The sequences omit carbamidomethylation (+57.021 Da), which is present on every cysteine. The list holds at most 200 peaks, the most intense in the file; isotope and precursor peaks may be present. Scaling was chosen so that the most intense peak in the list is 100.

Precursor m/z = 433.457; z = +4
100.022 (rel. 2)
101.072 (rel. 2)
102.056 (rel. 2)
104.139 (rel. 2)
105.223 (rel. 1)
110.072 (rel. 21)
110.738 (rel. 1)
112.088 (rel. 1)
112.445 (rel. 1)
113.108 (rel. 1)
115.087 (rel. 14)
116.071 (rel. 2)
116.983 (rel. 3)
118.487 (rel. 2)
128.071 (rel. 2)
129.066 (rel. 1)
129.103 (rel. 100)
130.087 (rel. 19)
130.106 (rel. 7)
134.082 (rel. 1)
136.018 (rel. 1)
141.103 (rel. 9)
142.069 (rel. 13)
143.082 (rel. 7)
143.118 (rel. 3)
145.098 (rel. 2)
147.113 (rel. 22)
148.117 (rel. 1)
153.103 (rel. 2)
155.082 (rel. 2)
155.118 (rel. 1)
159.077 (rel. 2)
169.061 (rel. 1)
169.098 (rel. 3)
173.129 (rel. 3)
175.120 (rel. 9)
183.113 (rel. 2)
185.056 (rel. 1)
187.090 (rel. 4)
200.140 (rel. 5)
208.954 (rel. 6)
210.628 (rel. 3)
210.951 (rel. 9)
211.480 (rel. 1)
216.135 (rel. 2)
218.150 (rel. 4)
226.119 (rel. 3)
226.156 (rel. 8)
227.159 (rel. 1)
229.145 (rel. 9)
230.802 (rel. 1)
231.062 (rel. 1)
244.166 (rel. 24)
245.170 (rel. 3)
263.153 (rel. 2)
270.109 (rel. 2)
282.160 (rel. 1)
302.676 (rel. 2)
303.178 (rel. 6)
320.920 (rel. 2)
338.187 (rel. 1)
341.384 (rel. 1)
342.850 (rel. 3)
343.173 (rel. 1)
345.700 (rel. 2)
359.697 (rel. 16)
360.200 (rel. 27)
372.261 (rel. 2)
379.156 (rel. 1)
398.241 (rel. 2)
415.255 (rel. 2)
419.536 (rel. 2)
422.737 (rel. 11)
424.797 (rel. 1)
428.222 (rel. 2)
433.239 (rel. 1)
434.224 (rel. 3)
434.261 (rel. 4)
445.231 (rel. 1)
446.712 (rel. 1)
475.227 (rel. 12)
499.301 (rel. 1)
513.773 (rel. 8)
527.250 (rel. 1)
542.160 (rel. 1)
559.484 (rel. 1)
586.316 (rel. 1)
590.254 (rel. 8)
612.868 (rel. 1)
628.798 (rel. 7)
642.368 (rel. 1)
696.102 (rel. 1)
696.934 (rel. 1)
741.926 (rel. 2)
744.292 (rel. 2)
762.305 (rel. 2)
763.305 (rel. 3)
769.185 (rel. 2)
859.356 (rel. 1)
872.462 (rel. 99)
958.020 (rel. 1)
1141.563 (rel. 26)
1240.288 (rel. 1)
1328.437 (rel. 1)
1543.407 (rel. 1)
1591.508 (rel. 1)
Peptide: RGPHRNPGPGDDDGQR (0.99)
Chemical formula: C68H107N29O25; Matched intensity: 41%; Bonds covered: 10 of 15; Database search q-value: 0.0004; Protein match: Tumor suppressor ARF (Cdkn2a, Q64364); Species: Mus musculus; Order not fixed by the main ion series: R1-R5, P7-G8
Peaks accounted for:
ion	m/z
immonium Q	101.072
immonium H	110.072
immonium R-NH3	112.088
internal GP	155.082
y1	175.120
internal DD	231.062
internal PGD	270.109
b5²⁺	302.676
y2	303.178
b10³⁺	342.850
y3-NH3	343.173
b6²⁺	359.697
y3	360.200
b12³⁺	419.536
b8-NH3²⁺	428.222
y4	475.227
b10²⁺	513.773
y5	590.254
b12²⁺	628.798
y7-H2O	744.292
y7	762.305
y8	859.356
b8	872.462
b11	1141.563

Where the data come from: The sample was taken from Mus musculus. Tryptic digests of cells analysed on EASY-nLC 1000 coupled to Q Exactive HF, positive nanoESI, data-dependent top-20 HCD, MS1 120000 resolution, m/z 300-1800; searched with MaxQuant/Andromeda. The digestion used trypsin. The instrument used was Q Exactive HF. Fragment peaks have been charge-reduced to 1+ wherever their charge could be determined.